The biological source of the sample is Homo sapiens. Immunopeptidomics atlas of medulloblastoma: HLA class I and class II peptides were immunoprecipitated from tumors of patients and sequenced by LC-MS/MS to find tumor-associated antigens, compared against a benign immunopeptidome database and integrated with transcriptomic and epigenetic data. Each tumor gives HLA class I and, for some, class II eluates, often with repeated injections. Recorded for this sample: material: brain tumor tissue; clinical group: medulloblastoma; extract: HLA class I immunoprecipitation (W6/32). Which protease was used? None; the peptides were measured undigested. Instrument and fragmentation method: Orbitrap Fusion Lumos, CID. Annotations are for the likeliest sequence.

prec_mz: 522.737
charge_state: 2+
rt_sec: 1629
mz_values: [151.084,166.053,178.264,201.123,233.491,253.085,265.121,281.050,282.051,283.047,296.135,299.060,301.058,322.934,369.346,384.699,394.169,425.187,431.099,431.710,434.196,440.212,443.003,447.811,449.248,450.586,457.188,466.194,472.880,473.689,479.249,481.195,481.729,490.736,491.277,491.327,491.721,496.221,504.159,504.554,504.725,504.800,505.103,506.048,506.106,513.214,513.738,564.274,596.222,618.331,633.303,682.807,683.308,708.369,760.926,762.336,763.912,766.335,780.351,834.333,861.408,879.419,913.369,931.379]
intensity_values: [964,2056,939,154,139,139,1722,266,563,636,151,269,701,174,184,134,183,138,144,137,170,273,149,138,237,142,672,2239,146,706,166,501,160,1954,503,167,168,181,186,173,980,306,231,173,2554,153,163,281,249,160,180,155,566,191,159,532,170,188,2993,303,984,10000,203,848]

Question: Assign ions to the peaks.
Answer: 879.42 b_8 | 780.35 b_7 | 466.19 y_8(2+) | 166.05 y_1 | 490.74 p-CH4SO(2+) | 265.12 y_2 | 861.41 b_8-H2O | 931.38 y_8 | 457.19 y_8-H2O(2+) | 762.34 b_7-H2O | 481.20 y_4 | 834.33 y_7 | 564.27 b_5 | 440.21 b_8(2+) | 596.22 y_5 | 449.25 b_4 | 913.37 y_8-H2O | 633.30 b_6-H2O | 434.20 y_8-CH4SO(2+) | 201.12 y_2-CH4SO

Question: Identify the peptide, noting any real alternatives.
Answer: IPTHDSEVM(+15.99)
Probability: 99%
Could also be: nothing close

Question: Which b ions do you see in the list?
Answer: b4, b5, b7 and b8.

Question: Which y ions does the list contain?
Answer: y1, y2, y4, y5, y7 and y8.